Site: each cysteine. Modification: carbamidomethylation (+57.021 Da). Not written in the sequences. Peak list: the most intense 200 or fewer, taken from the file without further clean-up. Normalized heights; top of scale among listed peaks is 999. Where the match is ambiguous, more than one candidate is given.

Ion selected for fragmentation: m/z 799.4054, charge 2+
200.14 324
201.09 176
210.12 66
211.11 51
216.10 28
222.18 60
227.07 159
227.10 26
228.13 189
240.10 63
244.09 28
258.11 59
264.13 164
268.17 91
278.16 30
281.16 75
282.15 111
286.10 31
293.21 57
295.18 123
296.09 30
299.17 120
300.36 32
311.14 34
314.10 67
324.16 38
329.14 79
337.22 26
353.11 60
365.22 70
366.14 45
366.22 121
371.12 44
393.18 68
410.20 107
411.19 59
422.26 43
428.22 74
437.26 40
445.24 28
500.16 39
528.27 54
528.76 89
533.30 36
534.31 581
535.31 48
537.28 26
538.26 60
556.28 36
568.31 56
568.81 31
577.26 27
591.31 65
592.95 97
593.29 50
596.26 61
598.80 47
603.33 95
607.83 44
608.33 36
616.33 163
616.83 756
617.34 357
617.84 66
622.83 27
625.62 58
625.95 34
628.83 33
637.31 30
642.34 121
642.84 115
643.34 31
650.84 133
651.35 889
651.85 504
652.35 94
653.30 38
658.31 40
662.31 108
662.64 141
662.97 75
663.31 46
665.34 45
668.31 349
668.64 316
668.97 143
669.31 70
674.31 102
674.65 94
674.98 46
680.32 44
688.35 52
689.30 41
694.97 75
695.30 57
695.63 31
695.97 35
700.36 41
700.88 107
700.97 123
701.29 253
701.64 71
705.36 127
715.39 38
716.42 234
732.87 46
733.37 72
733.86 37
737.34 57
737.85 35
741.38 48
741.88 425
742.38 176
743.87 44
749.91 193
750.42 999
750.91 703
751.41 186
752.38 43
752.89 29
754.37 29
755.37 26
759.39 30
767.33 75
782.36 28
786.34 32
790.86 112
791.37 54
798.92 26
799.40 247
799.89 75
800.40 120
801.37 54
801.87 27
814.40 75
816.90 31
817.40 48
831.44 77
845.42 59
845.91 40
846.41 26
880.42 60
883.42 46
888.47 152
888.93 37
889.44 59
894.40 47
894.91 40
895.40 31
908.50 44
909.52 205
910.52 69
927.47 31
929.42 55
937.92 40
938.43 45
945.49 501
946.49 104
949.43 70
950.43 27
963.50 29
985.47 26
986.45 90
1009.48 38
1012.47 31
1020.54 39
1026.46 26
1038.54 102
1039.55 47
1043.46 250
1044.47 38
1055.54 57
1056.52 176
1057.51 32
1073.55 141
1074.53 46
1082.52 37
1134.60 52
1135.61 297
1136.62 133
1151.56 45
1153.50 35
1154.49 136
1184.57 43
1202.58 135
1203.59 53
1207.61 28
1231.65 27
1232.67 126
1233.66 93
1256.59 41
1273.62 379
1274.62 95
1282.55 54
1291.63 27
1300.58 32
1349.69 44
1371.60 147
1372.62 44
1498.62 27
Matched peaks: y_2 +AK(+4) 222.18; y_3 +A 293.21; y_4 +E 422.26; y_8 909.52; y_9 +E 1038.54; y_10 +P 1135.61; y_10(2+) 568.31; y_11 +P 1232.67; y_11(2+) 616.83; b_3 +VVS(ph) 366.14; b_6 +PPE 689.30; b_7 +P 786.34; b_11(2+) 653.30; y_9-H2O 1020.54; y_11-H2O(2+) 607.83; y_12-H3PO4(2+) 651.35; y_13-H3PO4(2+) 700.88; b_3-H3PO4 268.17; b_4-H3PO4 365.22; b_6-H3PO4 591.31; b_8-H3PO4 817.40; b_11-H3PO4 1207.61; b_13-H3PO4 1349.69; precursor-H3PO4(2+) 750.42; precursor(2+) 799.40; internal PPE 324.16; internal PEK(+4)EEA 688.35; y_10(2+) 13C 568.81; y_11-H2O(2+) 13C 608.33; y_11(2+) 13C 617.34; y_11(2+) 13C2 617.84; y_12-H3PO4(2+) 13C 651.85; y_12-H3PO4(2+) 13C2 652.35; precursor-H3PO4(2+) 13C 750.91; precursor-H3PO4(2+) 13C2 751.41; y_8 13C 910.52; y_9 13C 1039.55; y_10 13C 1136.62; y_11 13C 1233.66
Top candidate: VVS(ph)PPEPEK(+4)EEAAK(+4)
How sure: 99%
Chemical formula: C66H101[2H]8N16O27P; Precursor error: +4.7 ppm; Intensity explained: 34%; Bond coverage: 8 of 13; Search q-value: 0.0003; Source protein: Cell cycle and apoptosis regulator protein 2 (CCAR2, Q8N163); Location: 567-580

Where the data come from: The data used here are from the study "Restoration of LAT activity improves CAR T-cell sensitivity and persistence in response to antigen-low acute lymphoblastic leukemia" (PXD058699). Sample source (organism): Homo sapiens. Proteins were proteolysed with trypsin. Precursors were fragmented using HCD; instrument: Q Exactive HF-X.